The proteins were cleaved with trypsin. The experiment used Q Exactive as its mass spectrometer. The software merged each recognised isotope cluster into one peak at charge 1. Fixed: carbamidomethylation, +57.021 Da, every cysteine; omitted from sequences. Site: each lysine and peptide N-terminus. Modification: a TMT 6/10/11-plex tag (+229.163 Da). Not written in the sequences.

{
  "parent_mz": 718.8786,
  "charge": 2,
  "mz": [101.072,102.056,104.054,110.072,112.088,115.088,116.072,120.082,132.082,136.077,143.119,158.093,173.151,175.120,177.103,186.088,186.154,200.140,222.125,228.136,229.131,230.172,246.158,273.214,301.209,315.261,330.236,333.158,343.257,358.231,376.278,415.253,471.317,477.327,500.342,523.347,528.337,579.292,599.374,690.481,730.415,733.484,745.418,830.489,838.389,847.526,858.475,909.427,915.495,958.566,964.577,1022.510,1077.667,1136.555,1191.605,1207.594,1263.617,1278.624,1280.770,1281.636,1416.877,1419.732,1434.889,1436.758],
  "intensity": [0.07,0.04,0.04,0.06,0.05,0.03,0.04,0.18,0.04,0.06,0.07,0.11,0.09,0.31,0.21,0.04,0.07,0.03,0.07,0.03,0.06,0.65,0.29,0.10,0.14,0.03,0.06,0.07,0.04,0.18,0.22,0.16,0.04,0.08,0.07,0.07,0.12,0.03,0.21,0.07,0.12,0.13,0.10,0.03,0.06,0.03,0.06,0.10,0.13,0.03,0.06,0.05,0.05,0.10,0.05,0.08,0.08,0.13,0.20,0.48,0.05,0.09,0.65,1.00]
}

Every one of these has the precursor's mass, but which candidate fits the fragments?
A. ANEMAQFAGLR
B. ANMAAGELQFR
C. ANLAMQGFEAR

(C)

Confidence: 99%
Labelled peaks: 101.072 Imm-Q, 102.056 Imm-E, 104.054 Imm-M, 112.088 Imm-R-NH3, 120.082 Imm-F, 158.093 y1-NH3, 175.120 y1, 229.131 y2-NH3, 230.172 tag ion, 246.158 y2, 273.214 a1, 301.209 b1, 333.158 int(QGF), 415.253 b2, 500.342 a3, 528.337 b3, 579.292 y5, 599.374 b4, 730.415 b5, 838.389 y7, 858.475 b6, 909.427 y8, 915.495 b7, 1022.510 y9, 1136.555 y10, 1191.605 b9, 1436.758 prec